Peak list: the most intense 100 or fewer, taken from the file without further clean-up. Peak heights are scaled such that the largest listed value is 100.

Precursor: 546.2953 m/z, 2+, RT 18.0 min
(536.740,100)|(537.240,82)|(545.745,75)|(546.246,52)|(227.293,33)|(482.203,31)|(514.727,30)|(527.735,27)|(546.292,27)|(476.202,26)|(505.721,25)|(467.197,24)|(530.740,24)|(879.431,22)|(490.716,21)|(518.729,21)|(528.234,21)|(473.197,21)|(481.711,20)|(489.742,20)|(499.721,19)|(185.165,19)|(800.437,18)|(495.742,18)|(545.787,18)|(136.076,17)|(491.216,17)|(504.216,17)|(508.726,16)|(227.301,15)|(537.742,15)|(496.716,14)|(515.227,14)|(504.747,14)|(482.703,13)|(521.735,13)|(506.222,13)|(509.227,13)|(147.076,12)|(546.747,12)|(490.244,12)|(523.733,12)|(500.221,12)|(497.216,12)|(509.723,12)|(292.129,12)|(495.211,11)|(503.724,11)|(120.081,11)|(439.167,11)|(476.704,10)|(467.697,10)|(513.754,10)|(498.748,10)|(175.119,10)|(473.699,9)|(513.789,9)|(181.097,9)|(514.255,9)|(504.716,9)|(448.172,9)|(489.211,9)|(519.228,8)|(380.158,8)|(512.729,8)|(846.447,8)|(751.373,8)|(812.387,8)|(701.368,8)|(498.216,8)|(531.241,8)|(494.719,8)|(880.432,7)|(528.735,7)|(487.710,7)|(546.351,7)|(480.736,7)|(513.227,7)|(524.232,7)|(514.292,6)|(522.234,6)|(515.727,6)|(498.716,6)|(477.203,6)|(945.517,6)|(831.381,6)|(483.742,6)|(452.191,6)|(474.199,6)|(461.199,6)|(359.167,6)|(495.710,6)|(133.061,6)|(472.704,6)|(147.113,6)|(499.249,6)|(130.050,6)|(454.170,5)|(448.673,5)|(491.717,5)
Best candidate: LVQYRGEVQ (confidence 0.65)
Precursor neutral mass: 1090.576 Da
Interpreted peaks: 147.076: y1 +Q | 751.373: y6 | 879.431: y7 +Q | 846.447: b7 | 945.517: b8 +V | 130.050: y1-NH3 | 185.165: a2 | 546.292: p++ | 136.076: imm. Y | 880.432: y7 isotope

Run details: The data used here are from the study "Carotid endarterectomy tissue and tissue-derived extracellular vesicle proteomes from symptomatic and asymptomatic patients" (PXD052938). Sample: Homo sapiens. The proteins were cleaved with trypsin. Acquired on Orbitrap Exploris 480 with HCD.